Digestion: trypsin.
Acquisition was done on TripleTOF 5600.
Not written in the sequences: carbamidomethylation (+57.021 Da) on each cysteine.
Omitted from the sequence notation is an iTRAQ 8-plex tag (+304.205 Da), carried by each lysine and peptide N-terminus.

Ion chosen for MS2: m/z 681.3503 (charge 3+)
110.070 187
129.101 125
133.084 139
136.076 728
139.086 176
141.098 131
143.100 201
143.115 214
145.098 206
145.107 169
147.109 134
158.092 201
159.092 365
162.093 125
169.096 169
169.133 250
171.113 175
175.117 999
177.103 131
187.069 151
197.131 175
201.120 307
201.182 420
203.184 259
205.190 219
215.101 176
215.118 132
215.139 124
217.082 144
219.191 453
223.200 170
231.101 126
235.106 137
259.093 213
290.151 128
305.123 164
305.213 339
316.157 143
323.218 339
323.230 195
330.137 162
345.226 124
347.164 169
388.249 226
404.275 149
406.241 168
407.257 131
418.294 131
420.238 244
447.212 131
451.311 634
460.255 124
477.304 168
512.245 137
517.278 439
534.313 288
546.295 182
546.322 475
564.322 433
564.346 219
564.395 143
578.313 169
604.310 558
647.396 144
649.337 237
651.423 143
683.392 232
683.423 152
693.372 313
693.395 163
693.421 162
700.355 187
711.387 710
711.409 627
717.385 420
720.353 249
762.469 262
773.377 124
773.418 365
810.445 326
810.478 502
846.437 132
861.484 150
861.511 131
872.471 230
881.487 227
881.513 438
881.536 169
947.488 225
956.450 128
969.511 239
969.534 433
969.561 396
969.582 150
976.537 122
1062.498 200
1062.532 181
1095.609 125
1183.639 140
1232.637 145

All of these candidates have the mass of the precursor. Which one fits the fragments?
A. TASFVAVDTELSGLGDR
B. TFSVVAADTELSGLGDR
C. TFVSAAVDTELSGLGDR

Candidate A.

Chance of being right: 90%
Ions assigned: 158.092: y1-NH3 | 175.117: y1 | 290.151: y2 | 305.213: cleaved tag | 330.137: y3-NH3 | 347.164: y3 | 460.255: y4 | 477.304: b2 | 517.278: y5 | 546.322: b3-H2O | 564.322: b3 | 604.310: y6 | 693.395: b4-H2O | 700.355: y7-NH3 | 711.409: b4 | 717.385: y7 | 810.478: b5 | 846.437: y8 | 881.513: b6 | 947.488: y9 | 1062.498: y10 | 1095.609: b8 | 1232.637: y12